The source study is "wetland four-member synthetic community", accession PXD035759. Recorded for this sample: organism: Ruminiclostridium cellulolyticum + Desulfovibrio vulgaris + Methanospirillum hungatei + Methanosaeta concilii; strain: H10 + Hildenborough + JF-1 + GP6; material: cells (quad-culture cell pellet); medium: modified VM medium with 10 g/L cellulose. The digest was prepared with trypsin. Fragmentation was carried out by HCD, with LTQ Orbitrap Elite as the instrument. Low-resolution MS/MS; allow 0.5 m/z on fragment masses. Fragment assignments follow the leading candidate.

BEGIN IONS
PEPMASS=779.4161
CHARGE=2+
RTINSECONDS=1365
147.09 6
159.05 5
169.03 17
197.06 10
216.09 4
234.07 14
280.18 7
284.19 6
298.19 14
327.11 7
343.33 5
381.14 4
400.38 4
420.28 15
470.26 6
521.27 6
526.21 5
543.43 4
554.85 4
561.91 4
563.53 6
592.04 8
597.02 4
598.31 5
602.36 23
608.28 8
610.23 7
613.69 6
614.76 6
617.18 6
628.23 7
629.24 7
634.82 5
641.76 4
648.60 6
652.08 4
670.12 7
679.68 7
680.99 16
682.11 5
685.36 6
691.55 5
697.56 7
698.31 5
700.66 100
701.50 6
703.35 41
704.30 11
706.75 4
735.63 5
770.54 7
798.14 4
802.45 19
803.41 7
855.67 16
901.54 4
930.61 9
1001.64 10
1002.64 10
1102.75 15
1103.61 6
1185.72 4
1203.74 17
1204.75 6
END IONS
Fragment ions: 147.09 is y1, 234.07 is y2, 420.28 is y3, 602.36 is y11 2+, 652.08 is y12 2+, 685.36 is y6-H2O, 700.66 is y13 2+, 703.35 is y6, 704.30 is y6 isotope, 770.54 is prec-H2O 2+, 802.45 is y7, 803.41 is y7 isotope, 855.67 is b9, 930.61 is y8, 1001.64 is y9, 1102.75 is y10, 1103.61 is y10 isotope, 1185.72 is y11-H2O, 1203.74 is y11, 1204.75 is y11 isotope
Best hit: SAPVTTAKVPADWSK [99%]
PTMs: none | Elemental formula: C70H112N18O22 | Monoisotopic mass: 1556.8199 Da | Matched intensity: 54% | Backbone bonds with an ion: 11 of 14 | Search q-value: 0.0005 | Neutral mass: 1556.818 Da | Order not fixed by the main ion series: S1-A2, P10-D12